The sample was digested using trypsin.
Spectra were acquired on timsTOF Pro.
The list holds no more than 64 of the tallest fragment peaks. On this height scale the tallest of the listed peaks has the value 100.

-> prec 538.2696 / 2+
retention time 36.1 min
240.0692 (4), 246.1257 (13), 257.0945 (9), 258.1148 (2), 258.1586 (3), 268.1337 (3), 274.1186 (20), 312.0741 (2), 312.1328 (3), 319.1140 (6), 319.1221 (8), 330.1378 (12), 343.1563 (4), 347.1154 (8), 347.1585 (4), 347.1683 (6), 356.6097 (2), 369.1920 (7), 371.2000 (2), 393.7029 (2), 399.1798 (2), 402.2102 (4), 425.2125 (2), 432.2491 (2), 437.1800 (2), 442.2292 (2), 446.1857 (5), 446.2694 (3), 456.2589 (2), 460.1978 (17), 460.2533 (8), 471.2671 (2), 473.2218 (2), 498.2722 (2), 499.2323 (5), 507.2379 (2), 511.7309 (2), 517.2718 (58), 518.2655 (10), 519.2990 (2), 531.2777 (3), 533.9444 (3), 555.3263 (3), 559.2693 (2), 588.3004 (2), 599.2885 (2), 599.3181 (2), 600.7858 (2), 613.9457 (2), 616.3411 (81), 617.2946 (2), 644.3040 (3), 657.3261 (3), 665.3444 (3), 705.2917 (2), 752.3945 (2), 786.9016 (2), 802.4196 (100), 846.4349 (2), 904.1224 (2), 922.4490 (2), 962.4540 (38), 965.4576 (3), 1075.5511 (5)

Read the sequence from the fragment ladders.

At charge 2+, a precursor m/z of 538.2696 gives a neutral mass of 1074.525 Da.

The y ions, taken from the C-terminus, build up from water plus a proton (19.018):
y? 347.1683: +328.1505 = an unassigned stretch
y? 460.2533: +113.0850 = L/I
y? 517.2718: +57.0185 = G
y? 616.3411: +99.0693 = V
y? 802.4196: +186.0785 = W
y? 962.4540: +160.0344 = C(+57.02)
Intact peptide (MH+) less the final y ion: 113.08 = L/I

b ladder (N-terminus first), start = proton (1.007):
b2 274.1186: +273.1113 = a gap, perhaps C(+57.02) + L/I, or S + W
b3 460.1978: +186.0792 = W
b4 559.2693: +99.0715 = V

These singly charged ions give only part of the sequence: LC(cam)WVGL<328.1505>. Any L could be I.

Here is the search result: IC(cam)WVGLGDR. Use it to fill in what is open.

- GDR: calculated 328.150, observed 328.1505
Its calculated mass is 1074.528 Da, and the precursor gives 1074.525.

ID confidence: firm, 99%
What each peak is:
246.1257 → a2
274.1186 → b2
319.1221 → C(cam)W-CO internal
330.1378 → y3-NH3
347.1154 → C(cam)W internal
347.1683 → y3
446.1857 → C(cam)WV internal
456.2589 → WVGL internal
460.1978 → b3
460.2533 → y4
473.2218 → y8-NH3^2
517.2718 → y5
531.2777 → a4
559.2693 → b4
599.3181 → y6-NH3
616.3411 → y6
802.4196 → y7
962.4540 → y8